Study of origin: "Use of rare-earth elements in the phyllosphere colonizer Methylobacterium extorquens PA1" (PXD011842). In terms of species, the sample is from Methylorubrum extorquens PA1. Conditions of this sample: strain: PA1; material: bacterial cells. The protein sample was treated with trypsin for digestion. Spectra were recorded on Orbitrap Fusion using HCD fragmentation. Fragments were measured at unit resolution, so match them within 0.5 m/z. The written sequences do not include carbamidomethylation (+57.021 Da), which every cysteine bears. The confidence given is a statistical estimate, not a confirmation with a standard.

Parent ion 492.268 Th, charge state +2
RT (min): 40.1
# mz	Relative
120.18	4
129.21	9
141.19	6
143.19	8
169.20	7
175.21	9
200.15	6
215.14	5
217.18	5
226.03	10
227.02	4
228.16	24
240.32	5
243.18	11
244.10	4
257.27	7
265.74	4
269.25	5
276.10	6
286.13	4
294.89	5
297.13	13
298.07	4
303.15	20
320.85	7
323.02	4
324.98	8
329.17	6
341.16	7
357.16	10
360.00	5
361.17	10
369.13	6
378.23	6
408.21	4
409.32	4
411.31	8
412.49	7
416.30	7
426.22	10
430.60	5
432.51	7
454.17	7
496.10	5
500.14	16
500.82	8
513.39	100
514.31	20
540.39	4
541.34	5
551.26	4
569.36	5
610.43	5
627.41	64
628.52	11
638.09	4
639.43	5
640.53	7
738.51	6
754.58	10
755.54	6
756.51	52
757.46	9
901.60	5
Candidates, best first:
  GGIENPLGAR - very strong
Elemental formula: C41H70N14O14; Calculated mass: 982.5196 Da; Backbone bonds with an ion: 6 of 9; Observed mass: 982.521 Da; Order taken from the database: G1-I3, G8-A9
Fragment ions:
y1: 175.21
a3: 200.15
b3: 228.16
y3: 303.15
a4: 329.17
b4: 357.16
y4: 416.30
b5-NH3: 454.17
y5: 513.39
y5 isotope: 514.31
b6-NH3: 551.26
y6-NH3: 610.43
y6: 627.41
y6 isotope: 628.52
y7: 756.51
y7 isotope: 757.46